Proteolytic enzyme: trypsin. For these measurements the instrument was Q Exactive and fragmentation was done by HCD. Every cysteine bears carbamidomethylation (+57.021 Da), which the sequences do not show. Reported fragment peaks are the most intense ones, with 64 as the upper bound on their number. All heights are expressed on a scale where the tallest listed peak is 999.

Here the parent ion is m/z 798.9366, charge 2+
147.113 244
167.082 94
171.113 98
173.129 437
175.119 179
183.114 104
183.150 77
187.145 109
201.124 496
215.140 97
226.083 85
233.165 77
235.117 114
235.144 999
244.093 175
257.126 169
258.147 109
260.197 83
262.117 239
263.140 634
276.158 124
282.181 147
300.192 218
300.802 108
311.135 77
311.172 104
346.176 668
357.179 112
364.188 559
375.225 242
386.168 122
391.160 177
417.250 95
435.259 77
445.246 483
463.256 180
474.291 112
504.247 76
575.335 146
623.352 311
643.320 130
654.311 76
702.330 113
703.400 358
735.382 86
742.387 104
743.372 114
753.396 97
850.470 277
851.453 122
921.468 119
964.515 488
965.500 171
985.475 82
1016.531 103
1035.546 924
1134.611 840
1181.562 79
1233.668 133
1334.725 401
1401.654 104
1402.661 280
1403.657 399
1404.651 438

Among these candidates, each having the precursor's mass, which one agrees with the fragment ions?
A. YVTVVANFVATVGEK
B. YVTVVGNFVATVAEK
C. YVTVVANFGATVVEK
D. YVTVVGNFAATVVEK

Chosen: C (YVTVVANFGATVVEK). b and y ions with a match: 12 for A, 9 for B, 15 for C and 12 for D.

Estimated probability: 99%
Fragment assignments: y1 at 147.113 | int(VA) at 171.113 | int(VT-CO) at 173.129 | int(VT-H2O) at 183.114 | int(VT) at 201.124 | a2 at 235.144 | y2-H2O at 258.147 | int(NF) at 262.117 | b2 at 263.140 | y2 at 276.158 | int(VTV-H2O) at 282.181 | int(VTV) at 300.192 | b3-H2O at 346.176 | b3 at 364.188 | y3 at 375.225 | a4 at 435.259 | b4-H2O at 445.246 | b4 at 463.256 | y4 at 474.291 | y5 at 575.335 | y7 at 703.400 | y8 at 850.470 | y9 at 964.515 | y10 at 1035.546 | y11 at 1134.611 | y12 at 1233.668 | y13 at 1334.725